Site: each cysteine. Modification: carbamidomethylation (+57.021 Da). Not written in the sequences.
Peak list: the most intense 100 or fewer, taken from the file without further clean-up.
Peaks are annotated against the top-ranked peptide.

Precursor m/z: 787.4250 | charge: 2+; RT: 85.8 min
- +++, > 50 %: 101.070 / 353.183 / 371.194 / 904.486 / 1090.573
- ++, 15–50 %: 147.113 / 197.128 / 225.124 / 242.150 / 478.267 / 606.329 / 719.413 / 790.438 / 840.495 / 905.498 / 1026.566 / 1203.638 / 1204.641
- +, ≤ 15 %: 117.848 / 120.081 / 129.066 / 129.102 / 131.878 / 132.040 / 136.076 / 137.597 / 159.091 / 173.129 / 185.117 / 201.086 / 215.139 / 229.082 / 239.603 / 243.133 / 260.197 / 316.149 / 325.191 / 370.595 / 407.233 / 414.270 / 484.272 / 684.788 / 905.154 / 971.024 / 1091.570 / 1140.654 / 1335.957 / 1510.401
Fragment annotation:
147.113,y1
260.197,y2
407.233,y3
478.267,y4
606.329,y5
719.413,y6
790.438,y7
904.486,y8
1090.573,y9
1203.638,y10
243.133,b2
371.194,b3
484.272,b4
129.102,y1-18
414.270,y4-64
840.495,y8-64
1026.566,y9-64
225.124,b2-18
353.183,b3-18
215.139,a2
242.150,internal-LQ
101.070,immonium Q
159.091,immonium W
1091.570,y9 13C
1204.641,y10 13C
Candidates: {"ELQLWNALQAM[+15.9949]IK": "99%"}
PTMs: oxidation on M11
Molecular formula: C71H116N18O20S
Monoisotopic mass: 1572.8334 Da
Mass error: +1.3 ppm
Bonds covered: 11 of 12
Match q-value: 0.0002
Taxon: Drosophila melanogaster

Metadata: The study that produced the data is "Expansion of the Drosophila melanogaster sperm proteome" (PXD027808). The sample was sourced from Drosophila melanogaster. The protease here was trypsin. These spectra were measured on Q Exactive.